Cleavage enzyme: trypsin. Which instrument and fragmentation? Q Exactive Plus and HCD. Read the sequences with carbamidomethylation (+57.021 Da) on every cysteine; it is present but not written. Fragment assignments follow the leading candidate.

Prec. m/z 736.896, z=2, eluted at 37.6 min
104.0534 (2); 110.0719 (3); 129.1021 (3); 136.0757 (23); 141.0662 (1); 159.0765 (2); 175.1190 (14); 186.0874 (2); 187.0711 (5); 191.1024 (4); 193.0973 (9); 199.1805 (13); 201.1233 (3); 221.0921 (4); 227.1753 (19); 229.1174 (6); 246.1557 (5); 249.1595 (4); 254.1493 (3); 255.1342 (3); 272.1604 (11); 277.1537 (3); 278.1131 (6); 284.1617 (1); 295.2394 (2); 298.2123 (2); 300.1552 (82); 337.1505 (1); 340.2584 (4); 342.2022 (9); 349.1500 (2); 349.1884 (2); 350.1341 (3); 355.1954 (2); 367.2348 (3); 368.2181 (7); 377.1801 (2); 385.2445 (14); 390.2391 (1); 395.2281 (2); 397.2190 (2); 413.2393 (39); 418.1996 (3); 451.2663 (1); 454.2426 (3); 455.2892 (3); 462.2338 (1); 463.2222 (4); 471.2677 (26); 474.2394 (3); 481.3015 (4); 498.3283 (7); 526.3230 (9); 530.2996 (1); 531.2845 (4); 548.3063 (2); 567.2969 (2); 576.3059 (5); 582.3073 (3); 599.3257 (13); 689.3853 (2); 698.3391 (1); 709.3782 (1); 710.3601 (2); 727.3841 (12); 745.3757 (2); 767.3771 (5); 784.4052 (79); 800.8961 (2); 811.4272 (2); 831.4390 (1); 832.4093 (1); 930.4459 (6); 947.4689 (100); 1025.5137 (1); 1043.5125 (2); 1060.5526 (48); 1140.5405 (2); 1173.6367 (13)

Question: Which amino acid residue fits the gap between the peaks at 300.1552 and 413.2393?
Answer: That is a gap of 113.0841, so it matches leucine or isoleucine (L/I) (residue mass 113.0841).

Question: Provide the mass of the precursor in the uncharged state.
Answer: 1471.777 Da, from (m/z − 1.00728) × 2.

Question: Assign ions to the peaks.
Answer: 175.1190: y1+ +R; 246.1557: y2+ +A; 471.2677: y5+ +GPA; 599.3257: y6+ +Q; 727.3841: y7+ +Q; 784.4052: y8+ +G; 947.4689: y9+ +Y; 474.2394: y9++; 1060.5526: y10+ +L; 1173.6367: y11+ +L; 187.0711: b2+ +AD; 300.1552: b3+ +I; 413.2393: b4+ +L; 526.3230: b5+ +L; 689.3853: b6+ +Y; 397.2190: y4-NH3+; 454.2426: y5-NH3+; 710.3601: y7-NH3+; 767.3771: y8-NH3+; 930.4459: y9-NH3+; 395.2281: b4-H2O+; 159.0765: a2+; 272.1604: a3+; 385.2445: a4+; 498.3283: a5+; 186.0874: int. GQ; 193.0973: int. YG-CO; 199.1805: int. IL-CO; 201.1233: int. DI-CO; 221.0921: int. YG; 227.1753: int. IL; 229.1174: int. DI; 249.1595: int. LY-CO; 277.1537: int. LY; 340.2584: int. ILL; 342.2022: int. DIL; 349.1500: int. YGQ; 390.2391: int. LLY; 455.2892: int. DILL; 462.2338: int. LYGQ; 136.0757: Imm-Y

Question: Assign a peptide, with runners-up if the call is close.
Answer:
1. ADILLYGQQGPAAR | 0.99

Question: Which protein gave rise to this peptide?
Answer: Soluble lytic murein transglycosylase SdpA (sdpA, A0A0H3C7P1), residues 210 to 223.

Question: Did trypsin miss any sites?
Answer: Count: 0.